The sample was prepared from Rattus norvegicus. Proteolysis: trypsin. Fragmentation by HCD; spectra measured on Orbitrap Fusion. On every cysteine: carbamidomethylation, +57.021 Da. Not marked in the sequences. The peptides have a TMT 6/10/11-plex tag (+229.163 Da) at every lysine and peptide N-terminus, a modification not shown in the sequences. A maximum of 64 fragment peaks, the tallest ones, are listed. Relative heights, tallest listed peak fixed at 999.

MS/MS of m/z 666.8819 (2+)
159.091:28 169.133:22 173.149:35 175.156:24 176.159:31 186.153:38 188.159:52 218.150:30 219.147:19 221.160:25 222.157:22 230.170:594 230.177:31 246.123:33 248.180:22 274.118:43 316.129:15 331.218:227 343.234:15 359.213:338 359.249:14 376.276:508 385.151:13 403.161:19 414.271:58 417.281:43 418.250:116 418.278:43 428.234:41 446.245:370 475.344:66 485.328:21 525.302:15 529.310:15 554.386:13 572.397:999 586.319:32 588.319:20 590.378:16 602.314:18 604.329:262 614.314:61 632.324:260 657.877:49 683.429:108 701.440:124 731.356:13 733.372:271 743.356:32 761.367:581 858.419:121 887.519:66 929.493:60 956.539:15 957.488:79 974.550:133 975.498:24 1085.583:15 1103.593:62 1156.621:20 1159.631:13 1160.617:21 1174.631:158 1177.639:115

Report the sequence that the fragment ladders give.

Precursor record: m/z 666.8819 | charge 2+ | neutral mass 1331.749 Da.

y-ion ladder, read starting at the C-terminus, from H2O plus a proton (19.018):
y1 376.276: +357.258 = K(+229.16)
y2 475.344: +99.068 = V
y3 572.397: +97.053 = P
y4 701.440: +129.043 = E
y5 887.519: +186.079 = W
y6 974.550: +87.031 = S
The last y ion falls 358.21 short of MH+, which corresponds to E with the terminal +229.16

b series read N-terminus first; origin at a proton (1.007):
b1 359.213: +358.206 = E with the terminal +229.16
b2 446.245: +87.032 = S
b3 632.324: +186.079 = W
b4 761.367: +129.043 = E
b5 858.419: +97.052 = P
b6 957.488: +99.069 = V
MH+ - H2O - last b ion: 357.26 = K(+229.16)

The peptide ESWEPVK is the match, with a theoretical mass of 1331.749 Da.

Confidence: 99%
Explained peaks: 159.091 immonium W; 230.170 intact tag; 246.123 internal-SW-28; 274.118 internal-SW; 316.129 internal-WE; 331.218 a(1); 359.213 b(1); 359.249 y(1)-17; 376.276 y(1); 385.151 internal-SWE-18; 403.161 internal-SWE; 418.250 a(2); 428.234 b(2)-18; 446.245 b(2); 475.344 y(2); 554.386 y(3)-18; 572.397 y(3); 604.329 a(3); 614.314 b(3)-18; 632.324 b(3); 657.877 precursor-18(2+); 683.429 y(4)-18; 701.440 y(4); 733.372 a(4); 743.356 b(4)-18; 761.367 b(4); 858.419 b(5); 887.519 y(5); 929.493 a(6); 956.539 y(6)-18; 957.488 b(6); 974.550 y(6)